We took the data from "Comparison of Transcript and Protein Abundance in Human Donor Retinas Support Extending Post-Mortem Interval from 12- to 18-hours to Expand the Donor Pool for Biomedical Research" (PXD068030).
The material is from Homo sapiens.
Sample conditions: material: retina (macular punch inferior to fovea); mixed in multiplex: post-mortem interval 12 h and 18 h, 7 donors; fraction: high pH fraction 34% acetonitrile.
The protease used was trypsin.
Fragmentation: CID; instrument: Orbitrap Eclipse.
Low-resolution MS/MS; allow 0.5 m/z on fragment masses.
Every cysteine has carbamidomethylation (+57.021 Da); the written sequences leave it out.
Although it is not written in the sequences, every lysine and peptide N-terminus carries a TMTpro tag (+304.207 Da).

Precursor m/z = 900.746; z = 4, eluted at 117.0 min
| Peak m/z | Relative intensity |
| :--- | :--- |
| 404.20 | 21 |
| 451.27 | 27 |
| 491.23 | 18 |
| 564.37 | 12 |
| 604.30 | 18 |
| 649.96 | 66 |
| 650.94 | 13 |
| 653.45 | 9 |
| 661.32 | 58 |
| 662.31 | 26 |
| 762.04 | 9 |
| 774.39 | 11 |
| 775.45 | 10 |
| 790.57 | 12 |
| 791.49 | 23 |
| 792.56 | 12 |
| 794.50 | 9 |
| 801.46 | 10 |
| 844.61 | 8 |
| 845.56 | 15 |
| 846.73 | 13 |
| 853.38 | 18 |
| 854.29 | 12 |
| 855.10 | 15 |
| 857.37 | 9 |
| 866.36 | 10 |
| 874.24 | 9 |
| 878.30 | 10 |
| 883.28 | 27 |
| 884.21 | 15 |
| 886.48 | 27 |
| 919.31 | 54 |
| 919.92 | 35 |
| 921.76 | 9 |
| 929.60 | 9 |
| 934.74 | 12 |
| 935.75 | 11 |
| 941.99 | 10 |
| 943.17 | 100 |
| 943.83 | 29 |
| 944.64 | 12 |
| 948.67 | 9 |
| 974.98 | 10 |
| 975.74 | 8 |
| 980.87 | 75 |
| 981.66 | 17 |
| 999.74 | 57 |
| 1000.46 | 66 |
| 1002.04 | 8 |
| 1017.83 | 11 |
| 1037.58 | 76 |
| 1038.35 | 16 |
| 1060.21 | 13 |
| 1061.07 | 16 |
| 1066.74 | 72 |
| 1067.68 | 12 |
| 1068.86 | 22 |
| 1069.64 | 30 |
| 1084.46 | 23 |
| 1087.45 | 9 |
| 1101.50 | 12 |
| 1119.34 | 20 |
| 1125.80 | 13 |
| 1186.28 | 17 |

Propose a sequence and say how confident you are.
YDPSVKPPFDIGFEGIGEVVALGLSASAR (very strong, 99%)

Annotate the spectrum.
y4 = 404.20, y5 = 491.23, y6 = 604.30, b6 2+ = 649.96, y7 = 661.32, y8 = 774.39, y9 = 845.56, b5 = 866.36, b11 2+ = 934.74, y20 2+ = 980.87, b16 2+ = 1186.28

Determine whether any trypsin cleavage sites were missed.
None.

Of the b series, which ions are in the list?
b5, b6, b11 and b16.